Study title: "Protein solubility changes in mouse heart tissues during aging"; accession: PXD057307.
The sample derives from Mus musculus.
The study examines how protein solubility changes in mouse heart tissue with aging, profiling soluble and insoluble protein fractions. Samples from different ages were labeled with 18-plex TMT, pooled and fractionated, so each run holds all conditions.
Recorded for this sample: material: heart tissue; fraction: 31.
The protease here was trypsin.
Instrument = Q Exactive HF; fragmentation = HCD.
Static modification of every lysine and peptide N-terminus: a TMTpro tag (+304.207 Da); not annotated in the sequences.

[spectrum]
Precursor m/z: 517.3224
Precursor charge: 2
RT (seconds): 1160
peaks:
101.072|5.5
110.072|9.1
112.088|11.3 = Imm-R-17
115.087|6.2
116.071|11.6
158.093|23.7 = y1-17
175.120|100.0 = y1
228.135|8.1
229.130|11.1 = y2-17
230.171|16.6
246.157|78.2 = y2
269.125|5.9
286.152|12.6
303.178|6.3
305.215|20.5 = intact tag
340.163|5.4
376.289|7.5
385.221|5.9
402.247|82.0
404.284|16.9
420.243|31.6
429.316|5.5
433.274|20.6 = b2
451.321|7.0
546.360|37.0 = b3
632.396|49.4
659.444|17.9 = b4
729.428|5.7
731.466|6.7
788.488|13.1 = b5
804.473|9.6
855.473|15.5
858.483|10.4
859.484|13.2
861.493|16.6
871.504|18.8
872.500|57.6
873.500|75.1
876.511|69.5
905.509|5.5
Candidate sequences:
#1 GALLEAR: highly likely, 95%
Elemental formula: C39[13C]7H81N11[15N]2O13; Theoretical neutral mass: 1032.6252 Da; Matched intensity: 36%; Cleavages seen: 5 of 6; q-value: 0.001; Protein's organism: Mus musculus; Neutral mass: 1032.630 Da; Residues whose order the peaks leave open: G1-A2